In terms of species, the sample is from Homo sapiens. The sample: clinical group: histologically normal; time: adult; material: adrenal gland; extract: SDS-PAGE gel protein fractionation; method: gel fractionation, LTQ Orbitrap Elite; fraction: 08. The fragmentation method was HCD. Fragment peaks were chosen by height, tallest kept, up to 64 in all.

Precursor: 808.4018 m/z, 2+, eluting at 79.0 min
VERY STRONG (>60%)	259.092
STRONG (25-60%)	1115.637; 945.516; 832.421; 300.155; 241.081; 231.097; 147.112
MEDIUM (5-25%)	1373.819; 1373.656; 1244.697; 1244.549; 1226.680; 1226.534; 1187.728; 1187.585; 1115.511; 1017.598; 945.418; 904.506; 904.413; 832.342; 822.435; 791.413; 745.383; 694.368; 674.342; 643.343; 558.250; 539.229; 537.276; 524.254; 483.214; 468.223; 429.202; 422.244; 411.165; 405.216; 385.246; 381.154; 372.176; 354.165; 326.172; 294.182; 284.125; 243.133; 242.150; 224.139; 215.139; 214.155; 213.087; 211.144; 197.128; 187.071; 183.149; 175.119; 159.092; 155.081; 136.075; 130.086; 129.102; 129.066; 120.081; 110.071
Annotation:
mz,ion
147.112,y1
294.182,y2
422.244,y3
537.276,y4
259.092,b2
372.176,b3
558.250,b5
129.102,y1-H2O
130.086,y1-NH3
405.216,y3-NH3
241.081,b2-H2O
354.165,b3-H2O
483.214,b4-H2O
231.097,a2
300.155,IEG internal
381.154,HDQ internal
385.246,LISA internal
411.165,SAHD internal
429.202,EIEG internal
110.071,immonium H
120.081,immonium F
Possible peptides:
1. EEIEGLISAHDQFK: 0.99
Calculated monoisotopic mass: 1614.7890 Da
Error: +0.1 ppm
Intensity explained: 40%
Precursor neutral mass: 1614.789 Da
Order taken from the database: E4-G5, L6-H10